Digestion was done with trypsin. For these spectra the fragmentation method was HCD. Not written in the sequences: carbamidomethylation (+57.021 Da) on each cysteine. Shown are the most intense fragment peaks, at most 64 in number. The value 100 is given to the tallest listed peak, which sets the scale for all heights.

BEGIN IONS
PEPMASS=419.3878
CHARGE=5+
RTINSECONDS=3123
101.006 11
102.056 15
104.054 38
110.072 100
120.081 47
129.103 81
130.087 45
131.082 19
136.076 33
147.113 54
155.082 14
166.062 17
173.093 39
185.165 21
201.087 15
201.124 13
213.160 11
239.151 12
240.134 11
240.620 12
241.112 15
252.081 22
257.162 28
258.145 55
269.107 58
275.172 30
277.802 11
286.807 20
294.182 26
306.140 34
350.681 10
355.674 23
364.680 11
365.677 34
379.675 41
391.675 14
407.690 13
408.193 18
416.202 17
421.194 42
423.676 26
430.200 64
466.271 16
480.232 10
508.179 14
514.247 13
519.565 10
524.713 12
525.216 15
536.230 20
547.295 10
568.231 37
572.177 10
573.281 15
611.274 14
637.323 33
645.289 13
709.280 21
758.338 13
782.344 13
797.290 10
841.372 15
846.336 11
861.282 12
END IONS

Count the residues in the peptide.
18 residues.

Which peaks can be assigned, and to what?
- 104.054: imm. M
- 110.072: imm. H
- 120.081: imm. F
- 129.103: y1-H2O
- 130.087: y1-NH3
- 147.113: y1
- 201.124: int. TV
- 241.112: a2
- 257.162: y2-H2O
- 258.145: y2-NH3
- 269.107: b2
- 275.172: y2
- 306.140: b5++
- 379.675: b6++
- 391.675: y7-CH4SO++
- 421.194: b7-H2O++
- 423.676: y7++
- 430.200: b7++
- 480.232: int. HARD
- 514.247: b9-H2O++
- 519.565: b14+++
- 524.713: y9++
- 525.216: y9++ isotope
- 536.230: y10-CH4SO++
- 568.231: y10++
- 611.274: b5
- 645.289: y6-CH4SO
- 709.280: y6
- 758.338: b6
- 782.344: y7-CH4SO
- 841.372: b7-H2O
- 846.336: y7

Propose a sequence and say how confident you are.
MHARDFTVSAMHGDM(ox)DQK
P(correct): 0.99

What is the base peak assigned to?
The annotation at m/z 110.072 is imm. H, which stands for the immonium ion of histidine.